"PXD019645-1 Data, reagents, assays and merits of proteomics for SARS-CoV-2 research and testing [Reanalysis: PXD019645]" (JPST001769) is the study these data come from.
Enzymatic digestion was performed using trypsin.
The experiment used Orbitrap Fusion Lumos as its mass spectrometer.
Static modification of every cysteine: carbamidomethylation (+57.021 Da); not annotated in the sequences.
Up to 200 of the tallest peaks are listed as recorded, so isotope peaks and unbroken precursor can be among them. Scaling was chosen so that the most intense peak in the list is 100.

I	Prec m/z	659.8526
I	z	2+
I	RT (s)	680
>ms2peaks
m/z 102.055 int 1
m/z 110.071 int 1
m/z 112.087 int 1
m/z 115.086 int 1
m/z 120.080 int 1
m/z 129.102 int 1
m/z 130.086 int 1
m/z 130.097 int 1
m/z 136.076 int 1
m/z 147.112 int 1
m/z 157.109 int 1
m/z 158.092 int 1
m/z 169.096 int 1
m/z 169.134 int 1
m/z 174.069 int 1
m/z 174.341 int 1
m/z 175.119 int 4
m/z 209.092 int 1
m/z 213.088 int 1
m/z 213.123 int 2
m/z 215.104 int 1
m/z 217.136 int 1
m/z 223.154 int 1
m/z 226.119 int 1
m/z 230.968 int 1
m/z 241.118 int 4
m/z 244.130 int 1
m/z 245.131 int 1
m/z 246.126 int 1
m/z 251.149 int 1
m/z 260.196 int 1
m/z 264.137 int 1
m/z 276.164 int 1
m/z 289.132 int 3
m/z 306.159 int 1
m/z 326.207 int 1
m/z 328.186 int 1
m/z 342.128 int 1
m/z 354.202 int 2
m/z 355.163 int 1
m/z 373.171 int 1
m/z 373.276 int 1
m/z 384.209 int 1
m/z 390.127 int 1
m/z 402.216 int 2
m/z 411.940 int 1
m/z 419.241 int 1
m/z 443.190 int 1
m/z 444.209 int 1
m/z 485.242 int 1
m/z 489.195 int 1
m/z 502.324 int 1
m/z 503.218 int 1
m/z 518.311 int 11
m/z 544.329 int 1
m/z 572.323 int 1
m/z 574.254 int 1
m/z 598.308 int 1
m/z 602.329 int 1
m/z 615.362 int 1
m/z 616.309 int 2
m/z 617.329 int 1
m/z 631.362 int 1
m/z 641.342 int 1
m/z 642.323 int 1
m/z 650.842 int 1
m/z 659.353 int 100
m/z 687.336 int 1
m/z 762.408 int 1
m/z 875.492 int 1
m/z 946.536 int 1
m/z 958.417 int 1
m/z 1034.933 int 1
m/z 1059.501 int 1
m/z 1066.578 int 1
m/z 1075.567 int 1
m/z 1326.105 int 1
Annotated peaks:
147.112  y1 +K
260.196  y2 +L
373.276  y3 +I
502.324  y4 +E
631.362  y5 +E
762.408  y6 +M
875.492  y7 +L
946.536  y8 +A
1075.567  y9 +E
602.329  y10^2 +K
244.130  b2 +DK
373.171  b3 +E
444.209  b4 +A
1059.501  b9
129.102  y1-H2O
130.086  y1-NH3
226.119  b2-H2O
355.163  b3-H2O
650.842  p-H2O^2
102.055  imm. E
Rank 1: DKEALMEEILK - high, 90%
Formula: C57H99N13O20S | Precursor error: +4.3 ppm | Share of listed intensity explained: 5% | Neutral mass: 1317.691 Da | Order not shown by the fragments: none